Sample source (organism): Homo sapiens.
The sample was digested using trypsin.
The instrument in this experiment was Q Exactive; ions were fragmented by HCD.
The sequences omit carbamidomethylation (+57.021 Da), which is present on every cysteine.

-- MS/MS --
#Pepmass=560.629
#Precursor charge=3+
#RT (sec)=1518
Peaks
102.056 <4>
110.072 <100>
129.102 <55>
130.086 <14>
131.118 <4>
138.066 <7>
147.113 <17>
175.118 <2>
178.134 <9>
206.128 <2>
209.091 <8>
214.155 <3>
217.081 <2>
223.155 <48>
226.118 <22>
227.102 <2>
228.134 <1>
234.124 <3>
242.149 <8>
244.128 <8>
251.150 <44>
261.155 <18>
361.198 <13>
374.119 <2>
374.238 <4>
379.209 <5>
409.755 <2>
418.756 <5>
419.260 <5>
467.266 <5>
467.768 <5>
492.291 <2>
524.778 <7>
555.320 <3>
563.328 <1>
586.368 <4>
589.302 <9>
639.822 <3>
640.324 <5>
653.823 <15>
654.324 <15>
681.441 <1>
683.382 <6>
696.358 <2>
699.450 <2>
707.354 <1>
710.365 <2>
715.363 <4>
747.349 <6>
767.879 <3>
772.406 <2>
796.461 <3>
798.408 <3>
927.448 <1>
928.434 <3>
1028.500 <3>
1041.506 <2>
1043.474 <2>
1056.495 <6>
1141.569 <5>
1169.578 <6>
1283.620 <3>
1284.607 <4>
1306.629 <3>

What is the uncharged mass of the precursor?
In daltons, 1678.865, from (m/z − 1.00728) × 3.

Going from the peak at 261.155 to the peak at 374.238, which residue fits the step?
The gap comes to 113.083. The residue that fits is leucine or isoleucine (L/I), residue mass 113.084.

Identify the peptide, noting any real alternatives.
HLQLAVRN[Deamidated]DEELNK - secure, 99%

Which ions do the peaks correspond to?
imm(E) 102.056
imm(H) 110.072
y1-H2O 129.102
y1-NH3 130.086
y1 147.113
internal LQ-CO 214.155
a2 223.155
internal LN 228.134
internal LQ 242.149
y2-NH3 244.128
b2 251.150
y2 261.155
b3-H2O 361.198
internal DEE 374.119
y3 374.238
b3 379.209
b7 2+ 409.755
b8 2+ 467.266
b8 2+ M+1 467.768
b4 492.291
b9 2+ 524.778
b5 563.328
b10 2+ 589.302
b11 2+ 653.823
b11 2+ M+1 654.324
b12 2+ 710.365
y12 2+ 715.363
y6 747.349
b11 1306.629